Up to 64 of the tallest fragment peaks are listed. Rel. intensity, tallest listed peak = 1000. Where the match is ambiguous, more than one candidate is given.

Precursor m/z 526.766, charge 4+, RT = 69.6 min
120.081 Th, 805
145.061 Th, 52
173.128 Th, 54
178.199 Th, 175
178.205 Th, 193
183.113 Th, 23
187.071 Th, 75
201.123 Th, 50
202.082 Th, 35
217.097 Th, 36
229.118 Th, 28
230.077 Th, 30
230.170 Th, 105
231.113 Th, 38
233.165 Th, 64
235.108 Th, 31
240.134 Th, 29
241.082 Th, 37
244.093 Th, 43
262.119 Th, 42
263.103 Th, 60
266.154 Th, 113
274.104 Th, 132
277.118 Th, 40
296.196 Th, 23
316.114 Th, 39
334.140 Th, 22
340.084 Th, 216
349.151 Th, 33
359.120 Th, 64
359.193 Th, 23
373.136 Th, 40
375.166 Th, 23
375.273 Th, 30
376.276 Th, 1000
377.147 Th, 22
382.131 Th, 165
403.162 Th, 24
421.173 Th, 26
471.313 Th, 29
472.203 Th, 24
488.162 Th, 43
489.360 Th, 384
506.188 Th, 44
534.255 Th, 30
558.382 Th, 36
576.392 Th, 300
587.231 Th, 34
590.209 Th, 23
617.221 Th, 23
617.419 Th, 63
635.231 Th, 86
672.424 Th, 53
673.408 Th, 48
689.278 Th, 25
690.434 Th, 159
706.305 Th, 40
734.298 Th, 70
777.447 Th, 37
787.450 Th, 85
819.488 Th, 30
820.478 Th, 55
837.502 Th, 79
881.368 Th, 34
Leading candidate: FDGGEEVFLSGEFNSLK[+229.1629]
Confidence: very strong, 99%
Molecular formula: C93[13C]4H143N20[15N]O31 | Theoretical neutral mass: 2103.0363 Da | Organism: Mus musculus | Precursor neutral mass: 2103.035 Da | Order not shown by the fragments: F1-D2, L9-E12
Identified fragments: 120.081: immonium F, 145.061: internal SG, 173.128: internal LS-CO, 183.113: internal LS-H2O, 187.071: internal GE, 201.123: internal LS, 202.082: internal NS, 229.118: internal EV, 230.077: internal DGG, 230.170: tag ion, 235.108: a(2), 244.093: internal GGE, 262.119: internal FN, 263.103: b(2), 274.104: internal SGE, 277.118: internal EF, 316.114: internal GEE, 334.140: internal GEF, 349.151: a(4), 359.120: internal DGGE, 373.136: internal GGEE, 376.276: y(1), 377.147: b(4), 421.173: internal SGEF, 489.360: y(2), 506.188: b(5), 558.382: y(3)-H2O, 576.392: y(3), 617.221: b(6)-H2O, 635.231: b(6), 672.424: y(4)-H2O, 673.408: y(4)-NH3, 690.434: y(4), 706.305: a(7), 734.298: b(7), 819.488: y(5)-H2O, 820.478: y(5)-NH3, 837.502: y(5), 881.368: b(8)

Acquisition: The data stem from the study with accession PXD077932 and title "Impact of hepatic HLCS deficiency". Sample from Mus musculus. The sample: run type: fraction series; material: liver; genotype: Hlcs floxed; time: 24 h fasted; tmt mix: eGFP-injected control and iCre-injected Hlcs liver knockout; fraction: 16. Protease for the digest: trypsin. Data were collected with HCD fragmentation on Orbitrap Fusion Lumos.